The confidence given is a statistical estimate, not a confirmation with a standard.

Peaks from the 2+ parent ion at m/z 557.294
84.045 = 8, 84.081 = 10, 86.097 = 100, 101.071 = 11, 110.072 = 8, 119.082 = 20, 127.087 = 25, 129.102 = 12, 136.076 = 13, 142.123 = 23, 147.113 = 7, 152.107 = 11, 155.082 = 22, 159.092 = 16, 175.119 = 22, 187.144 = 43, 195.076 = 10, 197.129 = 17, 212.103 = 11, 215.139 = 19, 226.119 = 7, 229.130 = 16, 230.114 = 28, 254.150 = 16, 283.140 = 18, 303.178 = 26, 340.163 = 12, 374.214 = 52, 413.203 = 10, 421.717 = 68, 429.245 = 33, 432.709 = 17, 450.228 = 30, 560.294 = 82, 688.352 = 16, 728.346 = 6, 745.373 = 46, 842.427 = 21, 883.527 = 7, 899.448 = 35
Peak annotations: 86.097 = L/I immonium; 560.294 = y5; 421.717 = y8++; 374.214 = y4; 745.373 = y7; 187.144 = a2; 899.448 = y9; 450.228 = y9++; 303.178 = y3; 127.087 = GP-CO internal; 175.119 = y1; 155.082 = GP internal; 842.427 = y8; 215.139 = b2; 283.140 = PGQ internal; 197.129 = b2-H2O; 688.352 = y6; 254.150 = b3-H2O; 229.130 = y2-NH3; 159.092 = W immonium; 340.163 = GPGQ internal; 101.071 = Q immonium; 212.103 = GPG internal; 413.203 = y8-NH3++; 84.045 = Q-NH3 immonium; 728.346 = y7-NH3
Possible identities:
- LTGPGQWAGAR - 0.99
Chemical formula: C49H76N16O14
Monoisotopic mass: 1112.5727 Da
Intensity explained: 78%
Backbone bonds with an ion: 8 of 10
Order not shown by the fragments: L1-T2, G9-A10

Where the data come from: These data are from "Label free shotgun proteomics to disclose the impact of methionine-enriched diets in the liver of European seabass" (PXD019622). Sample from Dicentrarchus labrax. Sample details: material: liver; time: 85 days of feeding. enzyme=trypsin. Note that the instrument was Q Exactive.